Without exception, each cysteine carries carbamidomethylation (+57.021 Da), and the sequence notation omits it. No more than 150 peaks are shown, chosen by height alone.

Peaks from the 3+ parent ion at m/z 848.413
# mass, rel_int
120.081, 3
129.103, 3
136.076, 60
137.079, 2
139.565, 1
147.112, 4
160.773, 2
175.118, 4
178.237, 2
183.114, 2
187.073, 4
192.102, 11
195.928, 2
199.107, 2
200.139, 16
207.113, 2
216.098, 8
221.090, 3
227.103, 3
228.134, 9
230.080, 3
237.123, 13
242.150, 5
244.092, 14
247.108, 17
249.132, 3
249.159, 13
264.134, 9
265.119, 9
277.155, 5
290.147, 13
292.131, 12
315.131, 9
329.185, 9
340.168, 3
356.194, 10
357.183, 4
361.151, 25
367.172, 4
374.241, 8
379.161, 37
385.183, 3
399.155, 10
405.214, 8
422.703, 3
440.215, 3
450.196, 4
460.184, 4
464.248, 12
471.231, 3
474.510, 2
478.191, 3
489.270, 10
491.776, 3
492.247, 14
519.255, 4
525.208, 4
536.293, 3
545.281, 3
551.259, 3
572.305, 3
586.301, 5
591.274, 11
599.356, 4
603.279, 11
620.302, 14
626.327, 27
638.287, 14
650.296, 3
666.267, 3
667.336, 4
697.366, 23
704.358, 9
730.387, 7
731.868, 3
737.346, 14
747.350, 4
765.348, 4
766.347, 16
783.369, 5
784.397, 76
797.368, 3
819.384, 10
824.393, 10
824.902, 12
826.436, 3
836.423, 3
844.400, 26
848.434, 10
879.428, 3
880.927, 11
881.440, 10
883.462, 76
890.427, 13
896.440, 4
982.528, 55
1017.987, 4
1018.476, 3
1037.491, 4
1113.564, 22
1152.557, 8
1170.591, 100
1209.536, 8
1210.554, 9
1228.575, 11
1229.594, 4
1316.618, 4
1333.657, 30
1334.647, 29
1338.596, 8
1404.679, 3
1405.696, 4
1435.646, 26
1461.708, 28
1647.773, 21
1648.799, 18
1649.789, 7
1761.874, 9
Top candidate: YTNLQYIGEGAYGMVVSAHDNIK
Confidence: near certain, 99%
PTMs: none; Chemical formula: C113H171N29O36S; Monoisotopic mass: 2542.2162 Da; Explained intensity: 69%; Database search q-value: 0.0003; Measured neutral mass: 2542.217 Da; Residues whose order the peaks leave open: Y1-T2, G8-E9, N21-I22
Peak labels:
129.103: y1-H2O
136.076: immonium Y
137.079: immonium Y isotope
147.112: y1
187.073: int GE
200.139: int NL-CO
216.098: int TN
221.090: int YG
228.134: int NL
237.123: a2
242.150: int LQ
244.092: int GEG
247.108: b2-H2O
249.159: int YI-CO
264.134: int QY-CO
265.119: b2
277.155: int YI
292.131: int QY
315.131: int GEGA
356.194: int NLQ
361.151: b3-H2O
374.241: y3
379.161: b3
405.214: int LQY
464.248: a4
489.270: y4
491.776: y9^2+
492.247: b4
519.255: int NLQY
603.279: b5-NH3
620.302: b5
626.327: y5
667.336: y12^2+
697.366: y6
765.348: b6-H2O
766.347: b6-NH3
783.369: b6
784.397: y7
824.393: y16^2+
824.902: y16^2+ isotope
879.428: b7-NH3
880.927: y17^2+
883.462: y8
896.440: b7
982.528: y9
1017.987: y19-NH3^2+
1113.564: y10
1170.591: y11
1210.554: b11
1316.618: y12-NH3
1333.657: y12
1404.679: y13
1461.708: y14
1647.773: y16

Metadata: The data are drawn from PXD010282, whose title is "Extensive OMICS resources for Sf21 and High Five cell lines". The study covers Spodoptera frugiperda and Trichoplusia ni. The sample: strain: High Five; material: cells; extract: tryptic peptides, high pH reversed-phase prefractionated; method: MaxQuant Andromeda peak list, HCD FTMS. Digested with trypsin. Note that fragments of known charge are reported as if singly charged.